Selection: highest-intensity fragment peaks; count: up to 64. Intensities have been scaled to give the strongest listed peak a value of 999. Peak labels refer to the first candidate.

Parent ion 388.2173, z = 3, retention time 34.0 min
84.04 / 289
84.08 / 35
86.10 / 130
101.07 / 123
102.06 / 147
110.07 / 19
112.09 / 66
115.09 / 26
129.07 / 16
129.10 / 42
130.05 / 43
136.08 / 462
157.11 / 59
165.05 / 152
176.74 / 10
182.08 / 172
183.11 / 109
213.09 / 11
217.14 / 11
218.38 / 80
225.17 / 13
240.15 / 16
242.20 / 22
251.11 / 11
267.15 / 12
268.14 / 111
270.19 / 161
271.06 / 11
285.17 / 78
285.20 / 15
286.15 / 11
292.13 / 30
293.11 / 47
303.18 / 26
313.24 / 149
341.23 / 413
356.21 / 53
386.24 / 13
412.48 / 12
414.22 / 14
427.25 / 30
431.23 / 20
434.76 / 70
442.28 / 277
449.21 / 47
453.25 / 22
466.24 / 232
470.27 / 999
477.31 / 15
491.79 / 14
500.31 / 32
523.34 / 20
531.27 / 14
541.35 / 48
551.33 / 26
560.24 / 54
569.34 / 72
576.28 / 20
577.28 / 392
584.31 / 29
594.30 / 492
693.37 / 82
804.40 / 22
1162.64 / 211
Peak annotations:
y1 +Y 182.08
y3 +RQ 466.24
y4 +Q 594.30
y5 +V 693.37
b2 +RL 270.19
b3 +A 341.23
b4 +E 470.27
b5 +V 569.34
b7^2+ +QR 427.25
y2-H2O 292.13
y2-NH3 293.11
y3-NH3 449.21
y4-NH3 577.28
y6-H2O 804.40
b4-NH3 453.25
b5-H2O 551.33
a2 242.20
a3 313.24
a4 442.28
a5 541.35
parent 1162.64
internal QR 285.17
imm L/I 86.10
imm Q 101.07
imm E 102.06
imm R-NH3 112.09
imm Y 136.08
Suggested sequence: RLAEVQRQY, near certain, 99%
PTMs: none
Molecular formula: C50H83N17O15
Theoretical neutral mass: 1161.6255 Da
Precursor error: +4.0 ppm
Bonds covered: 7 of 8
Protein's organism: Homo sapiens
Order not shown by the fragments: R1-L2

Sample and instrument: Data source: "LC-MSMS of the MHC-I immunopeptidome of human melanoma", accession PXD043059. The biological material was derived from Homo sapiens. Experimental condition: extract: MHC class I immunoprecipitated peptides. Was there a digestion step? No, the peptides were measured without protease treatment. Mass spectrometer: orbitrap.